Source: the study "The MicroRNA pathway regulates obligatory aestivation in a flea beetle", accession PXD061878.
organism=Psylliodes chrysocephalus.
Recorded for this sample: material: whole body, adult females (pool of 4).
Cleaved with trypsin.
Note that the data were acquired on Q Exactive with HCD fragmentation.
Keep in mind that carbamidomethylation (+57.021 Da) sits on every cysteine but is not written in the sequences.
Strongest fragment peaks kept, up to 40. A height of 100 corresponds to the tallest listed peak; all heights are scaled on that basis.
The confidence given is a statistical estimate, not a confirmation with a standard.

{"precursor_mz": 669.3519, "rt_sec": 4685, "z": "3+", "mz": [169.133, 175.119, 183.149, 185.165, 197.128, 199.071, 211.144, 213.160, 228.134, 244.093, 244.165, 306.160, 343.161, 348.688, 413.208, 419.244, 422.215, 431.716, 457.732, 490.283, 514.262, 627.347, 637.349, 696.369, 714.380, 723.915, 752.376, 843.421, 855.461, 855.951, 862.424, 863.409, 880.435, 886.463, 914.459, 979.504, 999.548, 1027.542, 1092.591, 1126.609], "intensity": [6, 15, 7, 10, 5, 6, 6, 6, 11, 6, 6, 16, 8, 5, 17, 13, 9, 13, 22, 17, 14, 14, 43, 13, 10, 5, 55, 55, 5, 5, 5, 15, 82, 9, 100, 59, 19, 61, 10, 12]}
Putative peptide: RLEDLSEAIVQDFAIMR (very strong, 99%)
Monoisotopic mass: 2005.0303 Da
Explained intensity: 93%
Protein: GOLD domain-containing protein (PSYICH_LOCUS3261, A0A9P0CIH2)
Protein's organism: Psylliodes chrysocephalus
Precursor neutral mass: 2005.034 Da
What each peak is:
- y1, 175.119
- y2, 306.160
- y3, 419.244
- y4, 490.283
- y5, 637.349
- y6, 752.376
- y7, 880.435
- y8, 979.504
- y9, 1092.591
- b4, 514.262
- b5, 627.347
- b6, 714.380
- b7, 843.421
- b7^2, 422.215
- b8, 914.459
- b8^2, 457.732
- b9, 1027.542
- b10, 1126.609
- y7-H2O, 862.424
- y7-NH3, 863.409
- y7-H2O^2, 431.716
- b6-H2O, 696.369
- b6-H2O^2, 348.688
- b7-H2O^2, 413.208
- a8, 886.463
- a9, 999.548
- internal-IV-CO, 185.165
- internal-IV, 213.160
- internal-VQ, 228.134
- internal-QD, 244.093
- internal-VQD, 343.161